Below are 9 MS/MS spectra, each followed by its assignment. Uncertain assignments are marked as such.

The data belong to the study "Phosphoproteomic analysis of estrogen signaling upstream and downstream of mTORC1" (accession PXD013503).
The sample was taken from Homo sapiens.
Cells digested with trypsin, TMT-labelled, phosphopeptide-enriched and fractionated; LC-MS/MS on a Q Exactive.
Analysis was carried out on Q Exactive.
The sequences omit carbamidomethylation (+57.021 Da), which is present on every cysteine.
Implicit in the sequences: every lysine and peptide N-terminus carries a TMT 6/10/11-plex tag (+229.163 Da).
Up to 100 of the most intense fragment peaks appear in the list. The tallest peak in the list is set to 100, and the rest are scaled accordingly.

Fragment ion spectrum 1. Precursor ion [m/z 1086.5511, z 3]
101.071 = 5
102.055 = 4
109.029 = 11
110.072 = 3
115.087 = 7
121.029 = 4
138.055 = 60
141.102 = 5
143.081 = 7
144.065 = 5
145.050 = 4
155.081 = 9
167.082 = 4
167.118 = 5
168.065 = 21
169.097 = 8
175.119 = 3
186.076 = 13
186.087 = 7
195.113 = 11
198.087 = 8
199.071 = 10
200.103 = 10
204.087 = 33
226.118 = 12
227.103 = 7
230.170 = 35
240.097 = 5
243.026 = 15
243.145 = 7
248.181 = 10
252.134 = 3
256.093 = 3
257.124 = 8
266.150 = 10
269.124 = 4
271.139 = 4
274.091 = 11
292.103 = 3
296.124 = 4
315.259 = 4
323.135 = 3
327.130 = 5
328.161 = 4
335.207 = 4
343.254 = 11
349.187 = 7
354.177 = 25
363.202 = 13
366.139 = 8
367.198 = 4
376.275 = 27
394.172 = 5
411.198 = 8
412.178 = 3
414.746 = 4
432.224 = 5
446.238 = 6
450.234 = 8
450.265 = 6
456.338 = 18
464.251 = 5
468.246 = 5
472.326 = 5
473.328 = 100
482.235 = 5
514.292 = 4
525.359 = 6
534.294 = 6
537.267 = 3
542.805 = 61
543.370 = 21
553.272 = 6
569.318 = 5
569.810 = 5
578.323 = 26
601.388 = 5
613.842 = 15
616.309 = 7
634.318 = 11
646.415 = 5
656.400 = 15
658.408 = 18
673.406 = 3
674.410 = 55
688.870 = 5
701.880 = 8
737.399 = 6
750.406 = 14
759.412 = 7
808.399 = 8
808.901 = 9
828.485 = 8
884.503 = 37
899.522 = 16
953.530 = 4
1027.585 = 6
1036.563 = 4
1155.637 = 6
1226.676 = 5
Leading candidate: unidentified
Neutral mass: 3256.631 Da

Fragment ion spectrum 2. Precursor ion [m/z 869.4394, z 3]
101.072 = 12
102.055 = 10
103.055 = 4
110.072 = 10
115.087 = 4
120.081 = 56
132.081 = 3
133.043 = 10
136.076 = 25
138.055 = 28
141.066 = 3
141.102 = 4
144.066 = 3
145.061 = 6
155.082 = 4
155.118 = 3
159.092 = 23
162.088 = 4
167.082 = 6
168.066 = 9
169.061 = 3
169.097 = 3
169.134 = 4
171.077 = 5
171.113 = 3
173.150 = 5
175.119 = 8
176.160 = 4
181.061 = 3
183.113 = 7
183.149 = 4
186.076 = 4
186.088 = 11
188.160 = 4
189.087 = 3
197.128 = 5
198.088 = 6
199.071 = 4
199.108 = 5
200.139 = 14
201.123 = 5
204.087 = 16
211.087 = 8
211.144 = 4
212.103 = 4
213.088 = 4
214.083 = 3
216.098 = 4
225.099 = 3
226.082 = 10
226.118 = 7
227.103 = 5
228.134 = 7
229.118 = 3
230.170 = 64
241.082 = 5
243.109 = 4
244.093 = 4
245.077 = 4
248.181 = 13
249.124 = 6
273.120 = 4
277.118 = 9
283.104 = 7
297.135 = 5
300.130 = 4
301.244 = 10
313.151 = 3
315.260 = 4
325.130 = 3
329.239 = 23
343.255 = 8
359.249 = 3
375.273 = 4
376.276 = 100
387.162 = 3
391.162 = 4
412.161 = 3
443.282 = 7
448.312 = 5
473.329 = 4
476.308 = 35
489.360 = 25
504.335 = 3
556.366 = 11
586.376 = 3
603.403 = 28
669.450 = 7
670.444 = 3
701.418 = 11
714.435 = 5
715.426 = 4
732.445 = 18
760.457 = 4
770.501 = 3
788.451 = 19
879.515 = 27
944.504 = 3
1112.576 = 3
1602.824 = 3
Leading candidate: VFPQSS(ph)SWSGQNIFENIK
Probability correct: 50%
Other possibilities: VFPQSSS(ph)WSGQNIFENIK, probability 35%; VFPQSSSWS(ph)GQNIFENIK, probability 10%
Neutral mass: 2605.296 Da
Fragment annotation under the best match:
101.07: imm. Q
102.06: imm. E
120.08: imm. F
145.06: internal SG
159.09: imm. W
186.09: internal GQ
198.09: internal QS-H2O
200.14: internal NI-CO
216.10: internal QS
226.08: internal EN-H2O
226.12: internal PQ
228.13: internal NI
230.17: intact tag
243.11: internal QN
244.09: internal EN
249.12: internal FE-CO
273.12: internal SGQ
277.12: internal FE
300.13: internal GQN
301.24: a1
313.15: internal PQS
329.24: b1
359.25: y1-NH3
376.28: y1
387.16: internal SGQN
391.16: internal FEN
448.31: a2
476.31: b2
489.36: y2
586.38: y3-NH3
603.40: y3
701.42: b4
714.44: y4-H2O
715.43: y4-NH3
732.45: y4
760.46: a5
788.45: b5
879.52: y5
944.50: b7-H3PO4

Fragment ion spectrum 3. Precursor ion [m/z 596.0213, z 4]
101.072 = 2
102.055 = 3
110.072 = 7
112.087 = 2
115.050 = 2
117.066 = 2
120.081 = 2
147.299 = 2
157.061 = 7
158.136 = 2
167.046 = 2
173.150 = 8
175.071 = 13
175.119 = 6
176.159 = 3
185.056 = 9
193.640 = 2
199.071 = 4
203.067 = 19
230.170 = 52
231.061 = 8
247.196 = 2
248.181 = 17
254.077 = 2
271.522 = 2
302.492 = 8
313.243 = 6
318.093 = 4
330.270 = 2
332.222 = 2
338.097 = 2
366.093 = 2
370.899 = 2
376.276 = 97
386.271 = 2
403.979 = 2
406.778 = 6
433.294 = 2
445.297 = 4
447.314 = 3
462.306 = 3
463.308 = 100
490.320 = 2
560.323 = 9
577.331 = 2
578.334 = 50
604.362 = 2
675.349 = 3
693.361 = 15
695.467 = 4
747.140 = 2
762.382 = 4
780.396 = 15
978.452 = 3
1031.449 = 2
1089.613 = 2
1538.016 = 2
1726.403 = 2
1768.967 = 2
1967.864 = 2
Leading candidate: RKS(ph)LS(ph)DS(ph)ESDDSK
Probability correct: 80%
Other possibilities: RKS(ph)LS(ph)DSES(ph)DDSK, probability 15%
Neutral mass: 2380.056 Da
Fragment annotation under the best match:
102.06: imm. E
112.09: imm. R-NH3
175.07: internal SD-CO
185.06: internal SD-H2O
193.64: b1^2
203.07: internal SD
230.17: intact tag
231.06: internal DD
318.09: internal SDD
376.28: y1
386.27: b1
406.78: b3-H3PO4^2
445.30: y2-H2O
463.31: y2
560.32: y3-H2O
578.33: y3
675.35: y4-H2O
693.36: y4
762.38: y5-H2O
780.40: y5
978.45: y7-H3PO4

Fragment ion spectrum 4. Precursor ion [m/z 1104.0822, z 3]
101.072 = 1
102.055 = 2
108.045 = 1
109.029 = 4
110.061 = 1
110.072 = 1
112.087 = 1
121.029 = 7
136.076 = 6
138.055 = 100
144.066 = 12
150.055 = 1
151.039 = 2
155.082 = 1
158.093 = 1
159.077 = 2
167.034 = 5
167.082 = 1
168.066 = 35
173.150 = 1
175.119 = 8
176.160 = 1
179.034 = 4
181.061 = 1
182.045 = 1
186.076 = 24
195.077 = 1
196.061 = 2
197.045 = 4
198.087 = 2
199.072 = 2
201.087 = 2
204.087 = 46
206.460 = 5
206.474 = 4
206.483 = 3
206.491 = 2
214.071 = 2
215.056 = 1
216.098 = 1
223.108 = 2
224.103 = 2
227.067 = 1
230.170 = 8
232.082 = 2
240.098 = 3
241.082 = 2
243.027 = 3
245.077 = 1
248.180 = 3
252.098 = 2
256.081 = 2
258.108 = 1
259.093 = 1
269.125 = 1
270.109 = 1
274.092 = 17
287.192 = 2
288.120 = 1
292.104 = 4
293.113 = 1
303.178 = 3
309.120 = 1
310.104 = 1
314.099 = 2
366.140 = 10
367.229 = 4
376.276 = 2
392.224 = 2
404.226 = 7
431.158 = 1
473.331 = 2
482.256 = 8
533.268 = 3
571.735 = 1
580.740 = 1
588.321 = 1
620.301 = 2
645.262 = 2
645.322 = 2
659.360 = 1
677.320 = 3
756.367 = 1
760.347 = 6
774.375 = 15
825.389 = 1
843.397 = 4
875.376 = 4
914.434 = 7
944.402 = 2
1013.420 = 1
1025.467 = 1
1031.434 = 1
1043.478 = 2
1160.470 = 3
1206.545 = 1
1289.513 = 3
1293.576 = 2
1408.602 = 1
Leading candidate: no reliable match
Neutral mass: 3309.225 Da

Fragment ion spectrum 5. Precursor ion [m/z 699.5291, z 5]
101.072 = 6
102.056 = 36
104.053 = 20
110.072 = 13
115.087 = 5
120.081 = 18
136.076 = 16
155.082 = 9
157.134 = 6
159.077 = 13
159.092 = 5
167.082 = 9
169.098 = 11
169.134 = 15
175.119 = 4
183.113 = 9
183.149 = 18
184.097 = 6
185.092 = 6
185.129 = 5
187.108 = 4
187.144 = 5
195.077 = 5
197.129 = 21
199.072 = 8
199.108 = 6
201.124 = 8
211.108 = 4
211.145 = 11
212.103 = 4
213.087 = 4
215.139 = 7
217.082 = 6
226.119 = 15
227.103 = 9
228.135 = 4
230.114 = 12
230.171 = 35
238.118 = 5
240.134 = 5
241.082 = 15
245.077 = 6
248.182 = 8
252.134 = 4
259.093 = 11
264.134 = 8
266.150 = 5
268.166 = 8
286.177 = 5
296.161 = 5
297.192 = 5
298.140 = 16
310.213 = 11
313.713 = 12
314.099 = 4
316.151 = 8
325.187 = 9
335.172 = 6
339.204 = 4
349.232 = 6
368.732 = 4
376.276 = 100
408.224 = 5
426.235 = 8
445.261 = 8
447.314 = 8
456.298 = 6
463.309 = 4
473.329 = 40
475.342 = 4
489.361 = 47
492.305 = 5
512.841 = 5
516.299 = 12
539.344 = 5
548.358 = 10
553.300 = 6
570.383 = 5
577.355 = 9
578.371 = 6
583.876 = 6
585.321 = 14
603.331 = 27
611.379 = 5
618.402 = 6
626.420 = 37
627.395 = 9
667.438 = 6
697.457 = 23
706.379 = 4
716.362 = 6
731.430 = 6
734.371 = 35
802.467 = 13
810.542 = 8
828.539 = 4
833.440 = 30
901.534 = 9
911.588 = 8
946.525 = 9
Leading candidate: none found
Neutral mass: 3492.609 Da

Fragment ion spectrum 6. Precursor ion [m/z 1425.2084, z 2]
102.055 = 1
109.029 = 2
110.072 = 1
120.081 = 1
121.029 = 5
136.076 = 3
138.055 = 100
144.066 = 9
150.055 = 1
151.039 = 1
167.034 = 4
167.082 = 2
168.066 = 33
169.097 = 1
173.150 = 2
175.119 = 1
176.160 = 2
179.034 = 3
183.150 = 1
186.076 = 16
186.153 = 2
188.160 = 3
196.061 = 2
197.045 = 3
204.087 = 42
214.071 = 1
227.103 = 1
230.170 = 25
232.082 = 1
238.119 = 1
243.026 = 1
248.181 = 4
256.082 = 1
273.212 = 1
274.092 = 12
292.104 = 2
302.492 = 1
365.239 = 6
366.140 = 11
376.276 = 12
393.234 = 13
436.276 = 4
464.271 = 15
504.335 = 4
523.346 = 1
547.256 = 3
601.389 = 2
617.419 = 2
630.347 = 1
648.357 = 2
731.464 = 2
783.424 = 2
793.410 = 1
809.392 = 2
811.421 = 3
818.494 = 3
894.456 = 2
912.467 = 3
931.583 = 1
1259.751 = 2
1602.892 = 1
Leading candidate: YAPSYTPS(ph)APMDTNLLSNIQK
Probability correct: 75%
Other possibilities: YAPSYT(ph)PSAPMDTNLLSNIQK, probability 20%
Neutral mass: 2848.402 Da
Fragment annotation under the best match:
136.08: imm. Y
230.17: intact tag
365.24: a1
376.28: y1
393.23: b1
436.28: a2
464.27: b2
504.34: y2
617.42: y3
630.35: b4-H2O
648.36: b4
731.46: y4
783.42: a5
793.41: b5-H2O
811.42: b5
818.49: y5
894.46: b6-H2O
912.47: b6
931.58: y6
1259.75: y9

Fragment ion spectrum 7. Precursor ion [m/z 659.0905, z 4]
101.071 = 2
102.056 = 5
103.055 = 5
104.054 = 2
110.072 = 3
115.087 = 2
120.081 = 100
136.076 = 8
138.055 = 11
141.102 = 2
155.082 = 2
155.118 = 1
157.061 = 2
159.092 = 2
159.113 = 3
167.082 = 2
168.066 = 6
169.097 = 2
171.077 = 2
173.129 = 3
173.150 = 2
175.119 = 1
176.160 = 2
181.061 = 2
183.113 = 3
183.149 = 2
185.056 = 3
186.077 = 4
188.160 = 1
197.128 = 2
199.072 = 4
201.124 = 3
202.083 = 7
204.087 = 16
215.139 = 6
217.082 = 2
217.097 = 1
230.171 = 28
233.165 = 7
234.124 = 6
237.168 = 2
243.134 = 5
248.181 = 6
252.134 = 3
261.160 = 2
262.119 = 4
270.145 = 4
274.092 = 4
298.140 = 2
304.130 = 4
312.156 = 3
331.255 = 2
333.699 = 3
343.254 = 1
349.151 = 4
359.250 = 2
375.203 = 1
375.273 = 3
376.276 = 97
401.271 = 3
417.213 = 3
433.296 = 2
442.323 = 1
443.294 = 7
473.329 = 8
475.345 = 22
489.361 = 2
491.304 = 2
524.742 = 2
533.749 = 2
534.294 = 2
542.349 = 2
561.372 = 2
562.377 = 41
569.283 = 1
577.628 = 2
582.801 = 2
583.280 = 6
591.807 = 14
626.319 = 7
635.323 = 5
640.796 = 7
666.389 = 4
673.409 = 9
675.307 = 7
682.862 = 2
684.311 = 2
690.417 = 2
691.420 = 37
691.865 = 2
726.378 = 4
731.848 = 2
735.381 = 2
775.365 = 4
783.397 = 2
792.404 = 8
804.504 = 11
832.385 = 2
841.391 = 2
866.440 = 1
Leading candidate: unidentified
Neutral mass: 2632.333 Da

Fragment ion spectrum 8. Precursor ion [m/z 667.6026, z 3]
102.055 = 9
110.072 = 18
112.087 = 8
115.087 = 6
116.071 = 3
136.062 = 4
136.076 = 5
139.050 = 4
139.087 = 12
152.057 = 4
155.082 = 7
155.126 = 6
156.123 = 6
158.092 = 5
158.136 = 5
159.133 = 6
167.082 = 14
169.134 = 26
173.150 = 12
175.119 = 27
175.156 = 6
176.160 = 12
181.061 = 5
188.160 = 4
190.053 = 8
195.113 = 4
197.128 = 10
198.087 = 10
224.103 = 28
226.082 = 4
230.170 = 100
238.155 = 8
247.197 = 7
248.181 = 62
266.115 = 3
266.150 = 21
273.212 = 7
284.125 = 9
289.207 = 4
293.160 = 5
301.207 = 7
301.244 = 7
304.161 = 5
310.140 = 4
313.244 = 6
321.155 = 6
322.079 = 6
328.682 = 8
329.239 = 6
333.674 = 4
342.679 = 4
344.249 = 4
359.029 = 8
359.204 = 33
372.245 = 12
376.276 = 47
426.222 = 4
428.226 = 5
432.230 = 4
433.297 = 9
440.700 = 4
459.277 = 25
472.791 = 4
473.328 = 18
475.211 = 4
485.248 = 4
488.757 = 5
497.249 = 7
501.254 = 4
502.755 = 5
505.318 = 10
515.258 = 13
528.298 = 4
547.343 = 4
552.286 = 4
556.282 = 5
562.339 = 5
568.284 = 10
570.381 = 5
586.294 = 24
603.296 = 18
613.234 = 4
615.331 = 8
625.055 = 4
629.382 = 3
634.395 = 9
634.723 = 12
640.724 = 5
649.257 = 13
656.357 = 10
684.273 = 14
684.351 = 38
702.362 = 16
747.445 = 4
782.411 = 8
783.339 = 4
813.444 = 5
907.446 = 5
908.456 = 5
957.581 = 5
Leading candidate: AASSSS(ph)PGS(ph)PVASS(ph)PSR
Probability correct: 65%
Other possibilities: AASSS(ph)SPGS(ph)PVASS(ph)PSR, probability 15%; AASS(ph)SSPGS(ph)PVASS(ph)PSR, probability 15%
Neutral mass: 1999.786 Da
Fragment annotation under the best match:
112.09: imm. R-NH3
158.09: y1-NH3
175.12: y1
230.17: intact tag
273.21: a1
301.21: b1
322.08: internal S(ph)PG
344.25: a2
359.20: y3
372.25: b2
428.23: y4-H3PO4
440.70: y8^2
459.28: b3
475.21: y9-H3PO4^2
515.26: y5-H3PO4
528.30: b4-H2O
586.29: y6-H3PO4
613.23: y5
615.33: b5-H2O
684.27: y6
702.36: b6-H3PO4
782.41: y8-H3PO4
783.34: y7

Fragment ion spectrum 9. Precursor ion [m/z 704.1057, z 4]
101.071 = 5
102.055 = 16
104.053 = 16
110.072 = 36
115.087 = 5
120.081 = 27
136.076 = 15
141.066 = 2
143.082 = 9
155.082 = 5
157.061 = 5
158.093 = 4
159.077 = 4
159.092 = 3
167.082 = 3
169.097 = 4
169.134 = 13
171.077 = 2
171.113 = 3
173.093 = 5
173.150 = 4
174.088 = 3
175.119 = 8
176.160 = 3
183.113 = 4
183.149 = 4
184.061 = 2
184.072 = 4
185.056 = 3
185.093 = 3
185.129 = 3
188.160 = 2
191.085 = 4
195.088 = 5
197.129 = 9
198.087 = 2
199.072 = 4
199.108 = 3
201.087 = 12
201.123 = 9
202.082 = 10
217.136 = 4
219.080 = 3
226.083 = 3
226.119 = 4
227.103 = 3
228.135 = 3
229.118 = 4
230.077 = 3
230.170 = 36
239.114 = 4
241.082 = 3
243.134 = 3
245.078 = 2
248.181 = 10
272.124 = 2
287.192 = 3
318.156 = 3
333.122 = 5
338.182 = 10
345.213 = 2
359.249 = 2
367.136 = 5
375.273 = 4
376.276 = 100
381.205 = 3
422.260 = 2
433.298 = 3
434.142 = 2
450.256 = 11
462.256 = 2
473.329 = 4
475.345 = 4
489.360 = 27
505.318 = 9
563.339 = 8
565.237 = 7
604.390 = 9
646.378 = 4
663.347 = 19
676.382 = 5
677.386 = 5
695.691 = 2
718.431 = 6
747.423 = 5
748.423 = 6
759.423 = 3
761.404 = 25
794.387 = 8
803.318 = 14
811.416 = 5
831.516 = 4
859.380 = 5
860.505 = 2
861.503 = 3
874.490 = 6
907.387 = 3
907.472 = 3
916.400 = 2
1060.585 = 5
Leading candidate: no reliable match
Neutral mass: 2812.394 Da